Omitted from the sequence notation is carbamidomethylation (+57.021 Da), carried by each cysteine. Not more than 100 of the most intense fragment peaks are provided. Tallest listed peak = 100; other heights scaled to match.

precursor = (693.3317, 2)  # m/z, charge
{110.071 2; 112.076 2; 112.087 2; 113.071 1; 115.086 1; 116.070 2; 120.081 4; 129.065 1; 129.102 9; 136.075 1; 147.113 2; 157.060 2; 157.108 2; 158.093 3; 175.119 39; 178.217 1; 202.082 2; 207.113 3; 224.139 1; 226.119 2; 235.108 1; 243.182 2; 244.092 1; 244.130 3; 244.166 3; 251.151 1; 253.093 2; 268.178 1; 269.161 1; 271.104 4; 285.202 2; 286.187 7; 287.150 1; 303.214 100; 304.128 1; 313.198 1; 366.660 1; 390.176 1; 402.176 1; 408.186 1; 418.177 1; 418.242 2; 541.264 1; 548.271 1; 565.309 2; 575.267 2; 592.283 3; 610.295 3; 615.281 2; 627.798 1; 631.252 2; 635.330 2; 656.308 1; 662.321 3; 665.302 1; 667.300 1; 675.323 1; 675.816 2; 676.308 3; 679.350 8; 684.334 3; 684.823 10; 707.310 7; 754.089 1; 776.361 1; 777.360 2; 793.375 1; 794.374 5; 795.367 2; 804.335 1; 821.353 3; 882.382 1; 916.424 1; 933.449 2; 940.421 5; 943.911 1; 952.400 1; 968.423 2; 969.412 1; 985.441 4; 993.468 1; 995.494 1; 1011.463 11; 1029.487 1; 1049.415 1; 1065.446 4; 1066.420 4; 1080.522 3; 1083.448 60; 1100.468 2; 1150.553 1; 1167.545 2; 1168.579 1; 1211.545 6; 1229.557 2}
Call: GGSSFRDNFDKR (0.99)
Precursor error: +0.3 ppm
Matched intensity: 73%
Observed mass: 1384.649 Da
Ions assigned: y2 (303.214) | b10 (1083.448) | y1 (175.119) | precursor-NH3(2+) (684.823) | y5 (679.350) | y2-NH3 (286.187) | b7 (707.310) | b11 (1211.545) | y6 (794.374) | a9 (940.421) | b10-NH3 (1066.420) | Imm-F (120.081) | b4-H2O (271.104) | b10-H2O (1065.446) | b6 (592.283) | b8 (821.353) | internal SF-CO (207.113) | y8-NH3 (1080.522) | y1-NH3 (158.093) | y5-NH3 (662.321) | internal DK (244.130) | y2-H2O (285.202) | y7-NH3 (933.449) | b3 (202.082) | b9 (968.423) | y1-H2O (157.108) | y9-NH3 (1167.545) | Imm-R-NH3 (112.087) | y4 (565.309) | y3 (418.242) | y6-H2O (776.361) | internal SF (235.108) | y10-NH3(2+) (627.798) | y11-NH3(2+) (656.308) | b8-H2O(2+) (402.176)

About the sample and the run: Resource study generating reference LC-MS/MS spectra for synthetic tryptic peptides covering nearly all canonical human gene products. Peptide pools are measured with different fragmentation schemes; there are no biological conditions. Experimental condition: run type: standard. Fragmentation was carried out by HCD. The peptides are synthetic standards.